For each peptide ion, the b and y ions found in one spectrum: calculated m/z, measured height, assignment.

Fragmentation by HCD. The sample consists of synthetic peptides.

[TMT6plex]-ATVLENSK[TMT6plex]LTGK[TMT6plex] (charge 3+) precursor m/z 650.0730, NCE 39
301.21:100 (b1)
376.28:42 (y1)
402.26:92 (b2)
433.30:75 (y2)
501.32:75 (b3)
502.85:17 (y5(2+))
534.34:83 (y3)
546.36:33 (y6(2+))
603.38:50 (y7(2+))
614.41:42 (b4)
647.43:58 (y4)
651.40:58 (b8(2+))
667.91:25 (y8(2+))
707.94:25 (b9(2+))
724.45:33 (y9(2+))
743.45:33 (b5)
758.46:8 (b10(2+))
773.98:25 (y10(2+))
824.51:33 (y11(2+))
857.49:17 (b6)

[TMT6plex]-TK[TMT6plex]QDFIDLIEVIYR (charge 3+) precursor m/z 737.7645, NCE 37
175.12:21 (y1)
331.22:3 (b1)
338.18:4 (y2)
344.74:4 (b2(2+))
408.77:5 (b3(2+))
451.27:4 (y3)
466.28:100 (b4(2+))
539.82:21 (b5(2+))
550.33:14 (y4)
596.36:10 (b6(2+))
653.87:67 (b7(2+))
679.38:11 (y5)
710.42:29 (b8(2+))
766.96:13 (b9(2+))
792.46:10 (y6)
831.48:26 (b10(2+))
881.01:5 (b11(2+))
905.55:22 (y7)
931.56:2 (b4)
941.04:2 (y13(2+))
1019.09:5 (b13(2+))
1020.57:18 (y8)
1078.63:2 (b5)
1133.66:6 (y9)
1280.72:13 (y10)
1306.74:2 (b7)
1395.75:2 (y11)
1523.81:1 (y12)

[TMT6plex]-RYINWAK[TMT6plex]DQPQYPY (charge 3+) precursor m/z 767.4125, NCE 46
182.08:13 (y1)
193.64:8 (b1(2+))
275.17:4 (b2(2+))
279.13:100 (y2)
386.27:22 (b1)
388.73:9 (b4(2+))
481.77:5 (b5(2+))
517.29:7 (b6(2+))
549.33:7 (b2)
662.42:5 (b3)
695.92:6 (b7(2+))
753.44:44 (b8(2+))
776.46:14 (b4)
817.46:11 (b9(2+))
962.54:3 (b5)
1033.58:8 (b6)

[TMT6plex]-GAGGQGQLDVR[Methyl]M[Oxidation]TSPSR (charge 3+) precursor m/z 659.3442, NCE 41
175.12:76 (y1)
262.15:5 (y2)
287.19:18 (b1)
358.23:23 (b2)
359.20:24 (y3)
415.25:26 (b3)
446.24:92 (y4)
472.27:41 (b4)
482.26:28 (y8(2+))
547.28:34 (y5)
600.33:54 (b5)
657.35:39 (b6)
694.32:7 (y6)
785.41:52 (b7)
898.49:9 (b8)
1013.52:100 (b9)
1112.59:11 (b10)

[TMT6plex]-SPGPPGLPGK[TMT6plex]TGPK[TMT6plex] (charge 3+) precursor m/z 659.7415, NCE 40
316.20:5 (y4(2+))
317.20:100 (b1)
376.28:28 (y1)
471.28:40 (b3)
473.33:29 (y2)
494.83:4 (y5(2+))
523.34:7 (y6(2+))
530.35:51 (y3)
568.33:5 (b4)
571.87:96 (y7(2+))
628.41:8 (y8(2+))
631.40:33 (y4)
656.92:11 (y9(2+))
673.91:8 (b10(2+))
705.45:32 (y10(2+))
722.40:33 (b6)
752.95:4 (b12(2+))
753.97:47 (y11(2+))
782.48:20 (y12(2+))
831.01:35 (y13(2+))
835.49:18 (b7)
1045.68:12 (y6)
1142.73:63 (y7)
1312.84:7 (y9)
1409.89:16 (y10)
1504.89:9 (b12)

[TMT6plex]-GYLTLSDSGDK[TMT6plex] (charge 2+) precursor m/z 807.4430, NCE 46
287.19:96 (b1)
376.28:60 (y1)
450.26:100 (b2)
491.30:5 (y2)
548.32:8 (y3)
563.34:51 (b3)
635.36:23 (y4)
664.39:30 (b4)
750.38:4 (y5)
777.47:5 (b5)
837.42:8 (y6)
864.50:3 (b6)
950.50:2 (y7)
979.53:7 (b7)
1051.55:2 (y8)